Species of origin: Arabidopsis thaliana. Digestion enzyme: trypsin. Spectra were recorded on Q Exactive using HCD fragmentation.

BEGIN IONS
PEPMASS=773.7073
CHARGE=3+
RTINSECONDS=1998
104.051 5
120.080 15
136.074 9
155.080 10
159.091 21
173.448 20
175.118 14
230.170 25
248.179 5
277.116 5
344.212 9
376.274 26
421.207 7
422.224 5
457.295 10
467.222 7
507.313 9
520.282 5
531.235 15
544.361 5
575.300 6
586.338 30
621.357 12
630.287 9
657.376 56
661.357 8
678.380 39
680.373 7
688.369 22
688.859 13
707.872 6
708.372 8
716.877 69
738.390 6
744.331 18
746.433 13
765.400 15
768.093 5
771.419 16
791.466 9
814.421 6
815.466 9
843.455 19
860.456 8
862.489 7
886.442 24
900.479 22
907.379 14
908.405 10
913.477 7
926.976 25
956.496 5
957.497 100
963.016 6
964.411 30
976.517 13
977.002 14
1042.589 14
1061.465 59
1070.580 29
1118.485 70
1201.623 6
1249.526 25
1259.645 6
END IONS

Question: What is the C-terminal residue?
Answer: Arginine (R)

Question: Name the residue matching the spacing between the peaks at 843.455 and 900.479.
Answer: Gap of 57.024 observed, consistent with residue mass 57.021 for glycine (G).

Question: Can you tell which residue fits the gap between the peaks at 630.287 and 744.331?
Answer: The gap comes to 114.044. The residue that fits is asparagine (N), residue mass 114.043.

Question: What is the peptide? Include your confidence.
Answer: [+229.1629]-NLEAWGGLMGPGYNYYER
Assignment confidence: confident, 99%

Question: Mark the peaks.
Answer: 175.118 y1 | 467.222 y3 | 630.287 y4 | 744.331 y5 | 964.411 y7 | 1061.465 y8 | 531.235 y8 2+ | 1118.485 y9 | 1249.526 y10 | 344.212 b1 | 457.295 b2 | 586.338 b3 | 657.376 b4 | 843.455 b5 | 900.479 b6 | 957.497 b7 | 1070.580 b8 | 1201.623 b9 | 1042.589 a8 | 155.080 int GP | 104.051 immonium M | 136.074 immonium Y | 159.091 immonium W | 230.170 whole tag

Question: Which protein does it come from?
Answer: PLAT domain-containing protein 2 (PLAT2, Q9SIE7), residues 67 to 84; the same sequence is also encoded elsewhere (other genes: 1).

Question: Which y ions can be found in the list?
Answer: y1, y3, y4, y5, y7, y8, y9 and y10.

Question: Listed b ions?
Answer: b1, b2, b3, b4, b5, b6, b7, b8 and b9.

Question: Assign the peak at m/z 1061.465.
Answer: m/z 1061.465, ion y8, the last 8 residues (PGYNYYER), charge 1+.